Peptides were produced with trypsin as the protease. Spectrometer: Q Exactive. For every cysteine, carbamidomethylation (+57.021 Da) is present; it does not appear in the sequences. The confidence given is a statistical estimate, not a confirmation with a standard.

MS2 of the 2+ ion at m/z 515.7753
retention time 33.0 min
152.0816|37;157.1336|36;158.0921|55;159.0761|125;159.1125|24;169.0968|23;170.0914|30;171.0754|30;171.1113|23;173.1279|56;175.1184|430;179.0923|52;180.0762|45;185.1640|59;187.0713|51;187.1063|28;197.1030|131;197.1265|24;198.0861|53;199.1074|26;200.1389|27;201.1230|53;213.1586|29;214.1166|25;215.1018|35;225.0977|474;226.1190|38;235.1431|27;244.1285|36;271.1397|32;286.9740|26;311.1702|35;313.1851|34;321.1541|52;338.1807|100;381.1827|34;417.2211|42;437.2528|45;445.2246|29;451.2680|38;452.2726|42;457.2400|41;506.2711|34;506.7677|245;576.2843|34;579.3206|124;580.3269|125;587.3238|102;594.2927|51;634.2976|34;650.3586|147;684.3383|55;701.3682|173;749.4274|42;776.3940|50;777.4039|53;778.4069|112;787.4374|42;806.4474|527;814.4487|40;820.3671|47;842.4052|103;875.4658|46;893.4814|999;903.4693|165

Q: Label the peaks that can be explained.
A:
  175.1184 y1
  338.1807 y2
  437.2528 y3
  650.3586 y5
  749.4274 y6
  806.4474 y7
  893.4814 y8
  225.0977 b2
  381.1827 b4
  594.2927 b6
  158.0921 y1-17
  321.1541 y2-17
  875.4658 y8-18
  576.2843 b6-18
  197.1030 a2
  506.7677 precursor-18(2+)
  214.1166 internal VN
  226.1190 internal SGV-18
  244.1285 internal SGV
  271.1397 internal GVN
  313.1851 internal VNV

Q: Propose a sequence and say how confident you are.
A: HSGVNVVYR
Confidence in the match: secure, 99%
Competing matches: none